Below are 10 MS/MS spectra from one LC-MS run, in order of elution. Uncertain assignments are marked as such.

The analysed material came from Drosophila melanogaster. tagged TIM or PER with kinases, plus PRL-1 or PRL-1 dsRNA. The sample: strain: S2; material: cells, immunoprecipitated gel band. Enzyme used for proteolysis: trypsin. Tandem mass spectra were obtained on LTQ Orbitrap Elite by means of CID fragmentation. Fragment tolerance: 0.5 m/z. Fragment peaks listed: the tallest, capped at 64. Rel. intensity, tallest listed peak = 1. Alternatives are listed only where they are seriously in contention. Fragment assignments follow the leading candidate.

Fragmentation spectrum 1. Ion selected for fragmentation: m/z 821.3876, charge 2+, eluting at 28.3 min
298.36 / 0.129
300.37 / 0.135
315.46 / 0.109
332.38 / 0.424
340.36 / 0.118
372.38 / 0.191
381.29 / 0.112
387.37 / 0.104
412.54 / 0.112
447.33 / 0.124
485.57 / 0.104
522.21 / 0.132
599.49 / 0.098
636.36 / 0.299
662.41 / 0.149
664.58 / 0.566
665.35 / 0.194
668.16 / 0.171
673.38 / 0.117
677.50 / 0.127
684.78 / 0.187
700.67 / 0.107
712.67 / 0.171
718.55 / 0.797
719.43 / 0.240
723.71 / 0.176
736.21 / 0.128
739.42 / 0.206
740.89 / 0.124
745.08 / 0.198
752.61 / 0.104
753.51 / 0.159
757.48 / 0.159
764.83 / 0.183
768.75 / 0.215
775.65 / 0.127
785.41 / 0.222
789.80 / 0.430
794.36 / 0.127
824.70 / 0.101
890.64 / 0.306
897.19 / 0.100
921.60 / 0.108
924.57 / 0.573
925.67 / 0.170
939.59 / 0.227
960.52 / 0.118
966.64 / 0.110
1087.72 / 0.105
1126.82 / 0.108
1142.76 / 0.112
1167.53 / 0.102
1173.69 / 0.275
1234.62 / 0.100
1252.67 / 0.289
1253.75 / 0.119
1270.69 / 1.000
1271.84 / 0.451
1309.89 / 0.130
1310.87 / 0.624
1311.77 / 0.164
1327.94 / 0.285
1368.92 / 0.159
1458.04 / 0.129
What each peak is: b3-17 298.36, b3 315.46, y3 332.38, y4 447.33, y6-18 599.49, y13^2+ 664.58, y7 718.55, y7 13C 719.43, b7 752.61, y15^2+ 757.48, y9 890.64, b9 924.57, b9 13C 925.67, y11 1173.69, b13 1310.87, b13 13C 1311.77
Top candidate: KGEPGPE[Carbamidomethyl]GDTGLDGQK, 30% / KGE[Carbamidomethyl]PGPEGDTGLDGQK, 25% / KGEPGPEGD[Carbamidomethyl]TGLDGQK, 10%
The site of the modification is ambiguous.
Observed mass: 1640.761 Da

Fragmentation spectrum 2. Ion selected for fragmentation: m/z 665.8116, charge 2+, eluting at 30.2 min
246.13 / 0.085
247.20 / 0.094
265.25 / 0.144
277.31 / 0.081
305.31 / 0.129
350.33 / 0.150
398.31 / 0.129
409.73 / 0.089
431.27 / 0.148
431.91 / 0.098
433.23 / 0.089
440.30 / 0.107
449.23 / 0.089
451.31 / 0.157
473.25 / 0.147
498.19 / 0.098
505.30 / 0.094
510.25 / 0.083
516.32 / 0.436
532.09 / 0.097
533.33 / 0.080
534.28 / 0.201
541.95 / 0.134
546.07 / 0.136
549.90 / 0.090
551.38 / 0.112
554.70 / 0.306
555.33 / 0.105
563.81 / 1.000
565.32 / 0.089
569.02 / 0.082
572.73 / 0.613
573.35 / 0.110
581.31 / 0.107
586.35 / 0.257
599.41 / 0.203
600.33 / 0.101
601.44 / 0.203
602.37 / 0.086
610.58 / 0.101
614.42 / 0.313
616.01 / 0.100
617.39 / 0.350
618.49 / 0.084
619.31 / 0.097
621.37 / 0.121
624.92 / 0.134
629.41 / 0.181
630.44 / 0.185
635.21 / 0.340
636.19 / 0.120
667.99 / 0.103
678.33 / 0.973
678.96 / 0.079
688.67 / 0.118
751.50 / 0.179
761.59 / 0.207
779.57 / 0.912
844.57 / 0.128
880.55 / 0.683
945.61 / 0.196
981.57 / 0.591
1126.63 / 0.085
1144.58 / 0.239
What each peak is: b3 350.33, b4-18 433.23, b4 451.31, y4 510.25, b5-18 534.28, y10^2+ 572.73, y5 581.31, y6 678.33, y7 779.57, y8 880.55, y9 981.57, y10-18 1126.63, y10 1144.58
Top candidate: SVYTTTPAS[Formyl]M[Oxidation]TK, 60% / SVYTTTPASM[Oxidation]T[Formyl]K, 30%
The site of the modification is ambiguous.
Observed mass: 1329.609 Da

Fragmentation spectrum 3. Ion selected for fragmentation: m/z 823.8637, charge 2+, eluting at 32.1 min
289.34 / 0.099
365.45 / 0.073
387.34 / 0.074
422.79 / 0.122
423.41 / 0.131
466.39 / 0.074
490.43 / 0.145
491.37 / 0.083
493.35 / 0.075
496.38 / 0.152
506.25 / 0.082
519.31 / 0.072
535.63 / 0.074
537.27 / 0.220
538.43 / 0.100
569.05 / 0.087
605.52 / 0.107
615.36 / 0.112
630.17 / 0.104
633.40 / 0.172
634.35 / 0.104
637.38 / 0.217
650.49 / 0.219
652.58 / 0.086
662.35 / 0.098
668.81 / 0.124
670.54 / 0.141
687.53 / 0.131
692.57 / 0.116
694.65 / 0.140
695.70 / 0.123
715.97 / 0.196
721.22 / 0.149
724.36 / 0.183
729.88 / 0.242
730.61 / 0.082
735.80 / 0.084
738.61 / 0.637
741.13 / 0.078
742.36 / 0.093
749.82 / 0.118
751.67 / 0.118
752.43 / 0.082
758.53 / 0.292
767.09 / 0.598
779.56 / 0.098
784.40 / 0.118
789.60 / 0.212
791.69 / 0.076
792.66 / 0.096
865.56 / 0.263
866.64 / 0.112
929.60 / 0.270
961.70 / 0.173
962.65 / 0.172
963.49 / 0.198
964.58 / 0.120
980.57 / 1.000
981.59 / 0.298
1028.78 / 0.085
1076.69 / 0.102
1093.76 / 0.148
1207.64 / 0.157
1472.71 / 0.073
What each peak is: y2 289.34, y4 490.43, b7-17 537.27, b7-17 13C 538.43, y5 637.38, b8-17 650.49, y13^2+ 738.61, y6 752.43, y14^2+ 767.09, y8-17 963.49, y8-17 13C 964.58, y8 980.57, y8 13C 981.59, y9 1093.76, y10 1207.64, b15 1472.71
Top candidate: GGGPGNNINNN[Deamidated]FSNNR, 45% / GGGPGNNIN[Deamidated]NNFSNNR, 30% / GGGPGNNINN[Deamidated]NFSNNR, 15%
The site of the modification is ambiguous.
Observed mass: 1645.713 Da

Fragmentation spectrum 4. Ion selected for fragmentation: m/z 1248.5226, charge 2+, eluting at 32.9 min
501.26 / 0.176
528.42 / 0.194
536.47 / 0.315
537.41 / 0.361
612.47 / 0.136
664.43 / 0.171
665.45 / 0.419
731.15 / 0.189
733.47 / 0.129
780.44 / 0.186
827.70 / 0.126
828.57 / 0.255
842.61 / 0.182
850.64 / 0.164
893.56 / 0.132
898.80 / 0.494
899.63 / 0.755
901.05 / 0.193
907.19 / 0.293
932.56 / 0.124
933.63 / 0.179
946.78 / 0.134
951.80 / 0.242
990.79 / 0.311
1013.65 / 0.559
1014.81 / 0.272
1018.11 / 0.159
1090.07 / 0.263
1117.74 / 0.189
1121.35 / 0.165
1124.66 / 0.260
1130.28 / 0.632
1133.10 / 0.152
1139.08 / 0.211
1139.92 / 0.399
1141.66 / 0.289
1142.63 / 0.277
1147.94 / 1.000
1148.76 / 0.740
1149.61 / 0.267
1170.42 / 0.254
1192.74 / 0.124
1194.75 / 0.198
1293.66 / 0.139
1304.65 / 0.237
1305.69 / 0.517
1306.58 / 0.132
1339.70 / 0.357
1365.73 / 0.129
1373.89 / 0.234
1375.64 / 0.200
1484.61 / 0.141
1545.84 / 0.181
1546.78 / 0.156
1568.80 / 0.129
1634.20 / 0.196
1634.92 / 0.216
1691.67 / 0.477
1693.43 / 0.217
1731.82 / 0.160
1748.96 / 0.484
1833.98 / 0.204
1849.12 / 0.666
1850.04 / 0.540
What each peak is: y6 536.47, y7 665.45, y8 828.57, y9 899.63, b10-18 932.56, b10-17 933.63, y10 1013.65, y10 13C 1014.81, y11-17 1124.66, y11 1141.66, y23^2+ 1147.94, b13 1192.74, y12 1304.65, y13 1375.64, y19 1849.12, y19 13C 1850.04
Top candidate: SDPYGQTGGSGNAYQNAYQ[Deamidated]SSGASK, 50% / SDPYGQTGGSGNAYQN[Deamidated]AYQSSGASK, 40%
The site of the modification is ambiguous.
Observed mass: 2495.031 Da

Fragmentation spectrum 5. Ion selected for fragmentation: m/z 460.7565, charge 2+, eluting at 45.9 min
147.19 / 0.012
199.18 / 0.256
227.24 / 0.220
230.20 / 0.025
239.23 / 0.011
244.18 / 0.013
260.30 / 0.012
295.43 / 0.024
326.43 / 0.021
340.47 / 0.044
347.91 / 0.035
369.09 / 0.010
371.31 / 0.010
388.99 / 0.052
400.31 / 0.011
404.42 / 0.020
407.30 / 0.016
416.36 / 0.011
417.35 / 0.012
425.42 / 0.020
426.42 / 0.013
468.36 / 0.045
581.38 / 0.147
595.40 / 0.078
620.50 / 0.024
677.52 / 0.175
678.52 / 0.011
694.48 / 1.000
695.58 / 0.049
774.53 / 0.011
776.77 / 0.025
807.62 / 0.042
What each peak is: y1 147.19, a2 199.18, b2 227.24, b3 326.43, y6^2+ 347.91, y7^2+ 404.42, y5 595.40, y6-17 677.52, y6-17 13C 678.52, y6 694.48, y6 13C 695.58, b7 774.53, y7 807.62
Top candidate: ILVEN[Deamidated]GFK, 90%
Mods: deamidation on N5; Mass error: -3.3 ppm; Observed mass: 919.498 Da

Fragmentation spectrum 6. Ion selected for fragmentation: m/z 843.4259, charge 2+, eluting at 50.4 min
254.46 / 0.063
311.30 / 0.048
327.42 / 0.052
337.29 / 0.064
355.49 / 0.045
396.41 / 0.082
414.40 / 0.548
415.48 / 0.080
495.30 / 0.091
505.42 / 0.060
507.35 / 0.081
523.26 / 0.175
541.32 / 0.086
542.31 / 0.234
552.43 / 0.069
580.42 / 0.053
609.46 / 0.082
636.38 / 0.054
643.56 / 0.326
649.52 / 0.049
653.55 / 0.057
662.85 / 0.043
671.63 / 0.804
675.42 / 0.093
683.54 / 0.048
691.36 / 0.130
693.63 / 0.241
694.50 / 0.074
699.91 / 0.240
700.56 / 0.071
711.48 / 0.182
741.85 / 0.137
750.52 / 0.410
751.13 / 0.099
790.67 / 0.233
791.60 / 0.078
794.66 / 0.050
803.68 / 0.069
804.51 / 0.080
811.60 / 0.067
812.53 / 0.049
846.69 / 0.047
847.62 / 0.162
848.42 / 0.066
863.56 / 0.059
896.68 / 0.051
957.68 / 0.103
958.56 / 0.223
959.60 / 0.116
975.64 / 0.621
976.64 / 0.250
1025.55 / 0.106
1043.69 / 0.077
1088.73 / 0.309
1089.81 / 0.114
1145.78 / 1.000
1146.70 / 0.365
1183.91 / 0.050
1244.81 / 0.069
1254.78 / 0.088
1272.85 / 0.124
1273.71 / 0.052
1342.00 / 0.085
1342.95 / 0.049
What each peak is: b4-18 327.42, y4-18 396.41, y4 414.40, y4 13C 415.48, b6-18 523.26, b6 541.32, y6 542.31, b7-18 580.42, y7 643.56, y14^2+ 671.63, a8 683.54, b8-18 693.63, y15^2+ 699.91, b8 711.48, y16^2+ 750.52, y8 790.67, y8 13C 791.60, a9 811.60, y9 847.62, y9 13C 848.42, b10 896.68, y10-18 957.68, y10-17 958.56, y10-17 13C 959.60, y10 975.64, y10 13C 976.64, b11 1043.69, y11 1088.73, y11 13C 1089.81, y12 1145.78, y12 13C 1146.70, b14-18 1254.78, b14 1272.85, b14 13C 1273.71, y14 1342.00, y14 13C 1342.95
Top candidate: GETGPVGLQGFTGAP[Oxidation]GPK, 55% / GETGPVGLQGFTGAPGP[Oxidation]K, 15%
The site of the modification is ambiguous.
Observed mass: 1684.837 Da

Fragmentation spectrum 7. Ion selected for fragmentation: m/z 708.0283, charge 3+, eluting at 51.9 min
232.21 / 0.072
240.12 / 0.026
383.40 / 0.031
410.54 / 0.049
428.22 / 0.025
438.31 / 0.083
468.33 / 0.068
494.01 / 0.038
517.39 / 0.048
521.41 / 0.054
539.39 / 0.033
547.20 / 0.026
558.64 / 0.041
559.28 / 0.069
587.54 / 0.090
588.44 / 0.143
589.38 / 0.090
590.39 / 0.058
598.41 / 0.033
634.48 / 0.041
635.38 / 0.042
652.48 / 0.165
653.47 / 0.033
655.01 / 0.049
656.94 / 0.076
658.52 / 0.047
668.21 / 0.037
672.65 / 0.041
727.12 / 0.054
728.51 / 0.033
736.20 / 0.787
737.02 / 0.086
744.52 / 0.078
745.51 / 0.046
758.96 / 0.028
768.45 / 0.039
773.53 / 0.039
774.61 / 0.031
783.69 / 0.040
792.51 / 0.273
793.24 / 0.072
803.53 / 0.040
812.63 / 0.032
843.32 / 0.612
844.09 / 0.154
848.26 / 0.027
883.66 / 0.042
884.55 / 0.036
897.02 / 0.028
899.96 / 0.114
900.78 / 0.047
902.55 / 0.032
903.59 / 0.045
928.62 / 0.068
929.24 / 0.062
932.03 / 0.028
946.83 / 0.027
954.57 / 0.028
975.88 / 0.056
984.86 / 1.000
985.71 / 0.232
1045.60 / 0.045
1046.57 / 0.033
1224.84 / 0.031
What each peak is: y2 232.21, b5 438.31, y5 517.39, b6-18 521.41, y12^2+ 587.54, y6 588.44, b7-18 634.48, b7 652.48, b7 13C 653.47, y15^2+ 736.20, y8 744.52, y8 13C 745.51, y16^2+ or a9 792.51, y17^2+ 843.32, y18^2+ 899.96, y20^2+ 984.86, y11 1045.60, y11 13C 1046.57
Top candidate: GPP[Oxidation]GITLPAEKGDEGVAGLDGR, 70%
Observed mass: 2121.063 Da

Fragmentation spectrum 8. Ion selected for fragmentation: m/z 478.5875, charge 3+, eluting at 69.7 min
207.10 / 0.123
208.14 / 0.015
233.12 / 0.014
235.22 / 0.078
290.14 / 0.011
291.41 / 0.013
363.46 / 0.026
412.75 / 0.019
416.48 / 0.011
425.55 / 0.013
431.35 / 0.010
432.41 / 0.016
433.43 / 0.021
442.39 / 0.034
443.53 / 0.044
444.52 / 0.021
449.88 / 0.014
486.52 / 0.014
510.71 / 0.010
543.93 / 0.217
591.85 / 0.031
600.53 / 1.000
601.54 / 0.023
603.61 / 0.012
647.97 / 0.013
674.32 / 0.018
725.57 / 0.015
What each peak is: a2 207.10, b2 235.22, y5^2+ 363.46, b7-18^2+ 443.53, y8^2+ 543.93, y9^2+ 600.53
Top candidate: SFIDFVH[Carbamidomethyl]LKDR, 55% / SFIDFVHLK[Carbamidomethyl]DR, 15%
The site of the modification is ambiguous.
Observed mass: 1432.741 Da

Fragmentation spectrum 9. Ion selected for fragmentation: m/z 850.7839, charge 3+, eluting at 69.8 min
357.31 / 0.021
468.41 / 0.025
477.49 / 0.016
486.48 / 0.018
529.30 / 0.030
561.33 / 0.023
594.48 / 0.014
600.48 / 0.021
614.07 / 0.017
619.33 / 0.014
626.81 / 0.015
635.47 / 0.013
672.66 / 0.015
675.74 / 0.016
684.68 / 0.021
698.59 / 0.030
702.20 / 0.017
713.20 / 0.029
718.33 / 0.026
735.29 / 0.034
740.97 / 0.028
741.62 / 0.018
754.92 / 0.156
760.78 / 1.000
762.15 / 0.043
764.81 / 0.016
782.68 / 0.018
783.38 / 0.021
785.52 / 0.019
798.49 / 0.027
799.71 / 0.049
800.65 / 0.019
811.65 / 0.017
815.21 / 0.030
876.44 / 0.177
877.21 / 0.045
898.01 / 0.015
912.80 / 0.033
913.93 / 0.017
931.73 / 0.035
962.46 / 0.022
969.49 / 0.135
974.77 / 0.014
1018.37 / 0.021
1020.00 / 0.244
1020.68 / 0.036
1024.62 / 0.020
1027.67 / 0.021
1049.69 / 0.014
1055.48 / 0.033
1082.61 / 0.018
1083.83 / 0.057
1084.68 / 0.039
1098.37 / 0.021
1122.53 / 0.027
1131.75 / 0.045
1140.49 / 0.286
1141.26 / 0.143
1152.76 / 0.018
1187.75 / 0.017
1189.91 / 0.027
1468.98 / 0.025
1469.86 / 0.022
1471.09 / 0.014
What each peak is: y4-18 468.41, y22^3+ 760.78, b18^2+ or y16^2+ 876.44, y18^2+ 969.49, y19^2+ 1020.00, y9 1027.67, y21^2+ 1083.83, y22^2+ 1140.49, y13 1468.98, y13 13C 1469.86
Top candidate: TGLP[Oxidation]GATGEPGKPALC[Carbamidomethyl]DLSLIEPLK, 85%
Mods: oxidation on P4 and carbamidomethylation on C16; Mass error: -4.4 ppm; Observed mass: 2549.330 Da

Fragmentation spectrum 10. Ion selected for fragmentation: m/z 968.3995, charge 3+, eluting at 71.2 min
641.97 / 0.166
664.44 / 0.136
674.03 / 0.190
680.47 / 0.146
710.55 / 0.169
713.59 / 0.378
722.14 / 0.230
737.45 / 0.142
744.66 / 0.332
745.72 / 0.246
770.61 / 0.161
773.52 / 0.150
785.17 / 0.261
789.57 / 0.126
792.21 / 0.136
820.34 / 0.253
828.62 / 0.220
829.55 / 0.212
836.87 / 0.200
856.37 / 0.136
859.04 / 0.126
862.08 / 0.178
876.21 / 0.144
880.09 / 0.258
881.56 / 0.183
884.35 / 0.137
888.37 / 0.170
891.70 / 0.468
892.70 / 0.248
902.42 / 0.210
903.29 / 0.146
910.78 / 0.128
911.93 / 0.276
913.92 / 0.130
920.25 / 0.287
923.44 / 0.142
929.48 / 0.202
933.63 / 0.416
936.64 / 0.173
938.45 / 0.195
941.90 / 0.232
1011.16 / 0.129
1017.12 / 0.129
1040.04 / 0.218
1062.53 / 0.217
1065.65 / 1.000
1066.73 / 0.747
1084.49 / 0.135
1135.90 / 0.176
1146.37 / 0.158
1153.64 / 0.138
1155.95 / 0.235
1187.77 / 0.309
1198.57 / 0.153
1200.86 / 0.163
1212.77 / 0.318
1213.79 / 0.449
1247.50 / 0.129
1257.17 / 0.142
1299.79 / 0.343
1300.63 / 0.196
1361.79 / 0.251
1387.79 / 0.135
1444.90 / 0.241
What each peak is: y13-18^2+ 713.59, y6 744.66, b8 881.56, y7 891.70, y7 13C 892.70, b17^2+ 920.25, y9 1065.65, y9 13C 1066.73, b11 1198.57, y10 1212.77, y11 1299.79, y11 13C 1300.63
Top candidate: KYTDSN[Deamidated]GNSDDM[Oxidation]DGSSFSSFYSSFIK, 30% / KYTDSNGNSDDM[Oxidation]DGSSFSSFYSSFIK as its M+1 isotope, 5% / KYTDSNGN[Deamidated]SDDM[Oxidation]DGSSFSSFYSSFIK, 5%
Observed mass: 2902.177 Da